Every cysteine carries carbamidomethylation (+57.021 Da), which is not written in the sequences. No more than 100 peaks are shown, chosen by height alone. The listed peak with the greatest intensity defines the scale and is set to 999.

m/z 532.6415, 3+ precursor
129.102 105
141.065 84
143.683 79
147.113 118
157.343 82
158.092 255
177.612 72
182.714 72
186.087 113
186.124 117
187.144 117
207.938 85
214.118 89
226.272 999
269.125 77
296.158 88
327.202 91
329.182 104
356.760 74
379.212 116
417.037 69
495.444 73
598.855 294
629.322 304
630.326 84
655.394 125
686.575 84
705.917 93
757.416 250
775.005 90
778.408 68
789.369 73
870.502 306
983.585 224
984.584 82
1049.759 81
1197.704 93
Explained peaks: [(147.113, "y(1)"), (629.322, "y(5)"), (757.416, "y(6)"), (379.212, "y(6)^2+"), (870.502, "y(7)"), (983.585, "y(8)"), (598.855, "y(10)^2+"), (655.394, "y(11)^2+"), (705.917, "y(12)^2+"), (186.087, "b(2)"), (129.102, "y(1)-H2O"), (269.125, "b(3)-H2O"), (158.092, "a(2)"), (186.124, "int. NV-CO"), (214.118, "int. NV"), (327.202, "int. INV"), (329.182, "int. TIN"), (630.326, "y(5) isotope"), (984.584, "y(8) isotope")]
Suggested sequence: NATINVLIKPQQEK
Posterior probability: 99%
Molecular formula: C70H122N20O22
Intensity explained: 55%
Backbone bonds with an ion: 8 of 13
Protein match: DNA-directed RNA polymerase subunit beta'' (rpoC2, Q7PCJ6)
Taxon: Chlamydomonas reinhardtii
Residues the ladder does not order: N1-A2, N5-V6, P10-E13

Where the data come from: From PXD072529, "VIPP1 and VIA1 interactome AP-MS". Species in the dataset: Synechocystis sp. PCC 6803 and Chlamydomonas reinhardtii. Protein digestion was performed with trypsin. The experiment used HCD for fragmentation.